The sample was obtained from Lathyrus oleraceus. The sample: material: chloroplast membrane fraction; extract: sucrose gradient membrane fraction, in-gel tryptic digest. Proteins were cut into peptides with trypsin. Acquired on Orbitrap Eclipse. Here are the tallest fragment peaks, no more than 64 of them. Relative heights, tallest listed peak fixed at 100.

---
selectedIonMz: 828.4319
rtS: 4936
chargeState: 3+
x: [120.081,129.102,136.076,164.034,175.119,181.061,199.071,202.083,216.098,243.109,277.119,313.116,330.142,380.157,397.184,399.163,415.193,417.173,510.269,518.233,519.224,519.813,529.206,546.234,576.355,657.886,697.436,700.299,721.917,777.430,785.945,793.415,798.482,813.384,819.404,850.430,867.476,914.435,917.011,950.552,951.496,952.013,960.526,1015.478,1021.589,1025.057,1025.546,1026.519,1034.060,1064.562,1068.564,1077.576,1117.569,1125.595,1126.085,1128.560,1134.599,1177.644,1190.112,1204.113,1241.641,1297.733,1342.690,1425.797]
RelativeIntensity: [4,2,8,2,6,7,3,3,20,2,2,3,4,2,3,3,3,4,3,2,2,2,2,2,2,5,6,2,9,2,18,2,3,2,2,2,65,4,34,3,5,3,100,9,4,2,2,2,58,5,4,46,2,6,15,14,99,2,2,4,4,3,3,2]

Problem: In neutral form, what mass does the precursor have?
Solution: The value is 2482.274 Da, the product of (m/z − 1.00728) and 3.

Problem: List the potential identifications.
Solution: SQNSFSVYQQYLANRPVNVLR
Confidence: near certain, 99%

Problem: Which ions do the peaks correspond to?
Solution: y(1)+ (175.119), y(6)+ (697.436), y(9)++ (519.813), y(10)++ (576.355), y(11)++ (657.886), y(12)++ (721.917), y(13)++ (785.945), y(14)++ (867.476), y(15)++ (917.011), y(16)++ (960.526), y(17)++ (1034.060), y(18)++ (1077.576), y(19)++ (1134.599), b(2)+ (216.098), b(3)+ (330.142), b(4)+ (417.173), y(8)-NH3+ (950.552), y(9)-NH3+ (1021.589), y(11)-NH3+ (1297.733), y(12)-NH3+ (1425.797), y(13)-NH3++ (777.430), y(16)-NH3++ (952.013), y(17)-H2O++ (1025.057), y(17)-NH3++ (1025.546), y(18)-H2O++ (1068.564), y(19)-H2O++ (1125.595), y(19)-NH3++ (1126.085), y(20)-NH3++ (1190.112), b(2)-NH3+ (199.071), b(3)-NH3+ (313.116), b(4)-H2O+ (399.163), b(5)-H2O+ (546.234), int NS (202.083), int QN (243.109), imm. F (120.081), imm. Y (136.076)

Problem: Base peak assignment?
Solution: The signal at m/z 960.526 is annotated y(16)++: the last 16 residues (SVYQQYLANRPVNVLR), charge 2+.

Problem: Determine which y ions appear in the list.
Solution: y1, y6, y9, y10, y11, y12, y13, y14, y15, y16, y17, y18 and y19.